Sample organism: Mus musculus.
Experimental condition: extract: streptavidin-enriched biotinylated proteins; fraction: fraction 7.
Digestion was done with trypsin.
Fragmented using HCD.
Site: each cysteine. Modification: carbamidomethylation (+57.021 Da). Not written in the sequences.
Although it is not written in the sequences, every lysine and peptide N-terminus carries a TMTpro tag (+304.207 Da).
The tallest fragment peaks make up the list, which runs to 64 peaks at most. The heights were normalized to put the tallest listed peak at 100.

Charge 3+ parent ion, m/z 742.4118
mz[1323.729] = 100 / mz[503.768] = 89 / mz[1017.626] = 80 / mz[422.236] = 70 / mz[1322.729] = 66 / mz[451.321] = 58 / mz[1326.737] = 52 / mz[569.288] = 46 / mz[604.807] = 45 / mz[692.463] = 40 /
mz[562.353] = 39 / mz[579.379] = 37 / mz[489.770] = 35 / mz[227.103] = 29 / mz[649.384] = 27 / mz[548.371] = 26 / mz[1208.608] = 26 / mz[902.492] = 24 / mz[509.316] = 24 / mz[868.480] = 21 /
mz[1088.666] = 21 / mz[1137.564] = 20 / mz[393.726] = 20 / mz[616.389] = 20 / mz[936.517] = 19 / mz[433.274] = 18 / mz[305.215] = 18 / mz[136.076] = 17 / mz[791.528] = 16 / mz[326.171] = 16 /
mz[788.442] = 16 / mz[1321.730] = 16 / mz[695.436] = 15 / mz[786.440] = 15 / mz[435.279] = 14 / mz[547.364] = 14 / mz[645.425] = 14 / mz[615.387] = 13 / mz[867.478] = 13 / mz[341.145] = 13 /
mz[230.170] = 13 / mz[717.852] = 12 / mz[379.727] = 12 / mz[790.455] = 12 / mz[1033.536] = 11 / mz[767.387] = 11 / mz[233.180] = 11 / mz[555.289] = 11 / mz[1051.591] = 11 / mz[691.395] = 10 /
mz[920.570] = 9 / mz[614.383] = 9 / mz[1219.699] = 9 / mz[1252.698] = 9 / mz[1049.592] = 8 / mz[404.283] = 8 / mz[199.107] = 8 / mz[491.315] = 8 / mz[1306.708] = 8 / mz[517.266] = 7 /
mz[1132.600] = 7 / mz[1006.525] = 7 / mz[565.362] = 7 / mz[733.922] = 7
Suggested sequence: SVGTHGYMAPEVLQK
Certainty: high
Mods: only the fixed ones; Monoisotopic mass: 2224.2171 Da; Matched intensity: 55%; Backbone bonds with an ion: 12 of 14; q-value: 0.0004; Measured neutral mass: 2224.214 Da; Peptide ends: one end was not made by the enzyme; Residues the ladder does not order: S1-V2, G3-T4
Matched peaks: 451.321 = y1, 579.379 = y2, 692.463 = y3, 791.528 = y4, 920.570 = y5, 1017.626 = y6, 509.316 = y6^2, 1088.666 = y7, 1219.699 = y8, 491.315 = b2, 649.384 = b4, 786.440 = b5, 393.726 = b5^2, 422.236 = b6^2, 1006.525 = b7, 503.768 = b7^2, 1137.564 = b8, 569.288 = b8^2, 1208.608 = b9, 604.807 = b9^2, 717.852 = b11^2, 767.387 = b12^2, 562.353 = y2-NH3, 199.107 = internal PE-CO, 227.103 = internal PE, 326.171 = internal PEV, 136.076 = Y immonium, 305.215 = tag ion